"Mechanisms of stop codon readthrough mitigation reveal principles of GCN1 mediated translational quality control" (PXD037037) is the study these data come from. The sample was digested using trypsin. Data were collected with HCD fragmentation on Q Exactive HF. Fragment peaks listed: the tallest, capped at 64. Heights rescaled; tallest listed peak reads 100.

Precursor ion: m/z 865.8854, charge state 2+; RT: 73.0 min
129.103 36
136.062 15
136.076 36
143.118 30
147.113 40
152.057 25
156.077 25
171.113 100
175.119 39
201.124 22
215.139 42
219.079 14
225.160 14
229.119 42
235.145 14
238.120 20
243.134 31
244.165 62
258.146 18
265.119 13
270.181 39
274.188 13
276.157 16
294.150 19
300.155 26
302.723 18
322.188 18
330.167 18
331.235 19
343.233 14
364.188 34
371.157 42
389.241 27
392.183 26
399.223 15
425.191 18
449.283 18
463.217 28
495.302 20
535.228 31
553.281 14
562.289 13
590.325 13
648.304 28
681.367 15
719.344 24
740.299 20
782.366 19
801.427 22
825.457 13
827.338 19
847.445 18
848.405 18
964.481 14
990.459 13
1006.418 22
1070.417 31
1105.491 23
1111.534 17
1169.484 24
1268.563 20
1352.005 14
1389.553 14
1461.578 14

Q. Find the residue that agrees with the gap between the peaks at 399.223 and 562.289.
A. Observed difference: 163.066. Matching residue: tyrosine (Y). Residue mass: 163.063.

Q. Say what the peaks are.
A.
147.113,y1
294.150,y2
425.191,y3
740.299,y6
827.338,y7
1070.417,y9
1169.484,y10
1461.578,y12
171.113,b2
270.181,b3
399.223,b4
562.289,b5
129.103,y1-H2O
1006.418,y9-CH4SO
1105.491,y10-CH4SO
143.118,a2
300.155,internal AVE
392.183,internal VEY
463.217,internal AVEY
136.076,Y immonium

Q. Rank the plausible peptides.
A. VAVEYVDQSGEEMM[Oxidation]K
Conf.: 0.90
Close rivals: VAVEYVDQSGEEM[Oxidation]MK (confidence 0.05)

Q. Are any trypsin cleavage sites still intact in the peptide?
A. The peptide contains none.

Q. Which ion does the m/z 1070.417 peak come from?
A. The annotation at m/z 1070.417 is y9, which stands for the last 9 residues (DQSGEEMMK), charge 1+.